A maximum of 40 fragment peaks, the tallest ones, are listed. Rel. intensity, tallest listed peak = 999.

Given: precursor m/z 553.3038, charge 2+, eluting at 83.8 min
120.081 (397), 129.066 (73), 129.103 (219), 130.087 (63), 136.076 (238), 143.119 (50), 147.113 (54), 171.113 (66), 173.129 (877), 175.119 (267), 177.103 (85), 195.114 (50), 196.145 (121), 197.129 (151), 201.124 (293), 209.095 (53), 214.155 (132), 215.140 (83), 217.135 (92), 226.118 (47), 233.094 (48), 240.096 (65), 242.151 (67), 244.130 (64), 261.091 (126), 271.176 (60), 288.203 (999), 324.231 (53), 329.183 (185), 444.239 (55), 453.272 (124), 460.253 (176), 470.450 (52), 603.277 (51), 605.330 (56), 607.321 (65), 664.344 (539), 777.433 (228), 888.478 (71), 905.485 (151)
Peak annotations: 175.119 (y1 +R), 288.203 (y2 +I), 460.253 (y4 +GD), 607.321 (y5 +F), 664.344 (y6 +G), 777.433 (y7 +I), 905.485 (y8 +Q), 201.124 (b2 +SI), 329.183 (b3 +Q), 271.176 (y2-NH3), 444.239 (y8-H2O++), 173.129 (a2), 143.119 (IG-CO internal), 171.113 (IG internal), 214.155 (IQ-CO internal), 242.151 (IQ internal), 120.081 (imm F)
Suggested sequence: SIQIGFGDIR (prob. 99%)
PTMs: none
Calculated mass: 1104.5928 Da
Intensity explained: 69%
Backbone bonds with an ion: 7 of 9
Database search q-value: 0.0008
Measured neutral mass: 1104.593 Da
Residues whose order the peaks leave open: S1-I2, G7-D8

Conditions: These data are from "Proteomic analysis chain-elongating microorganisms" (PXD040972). Experimental condition: organism: Clostridium kluyveri-dominated enrichment culture; material: cell pellet; medium: mineral medium. Digestion enzyme: trypsin. Acquisition: HCD on Q Exactive.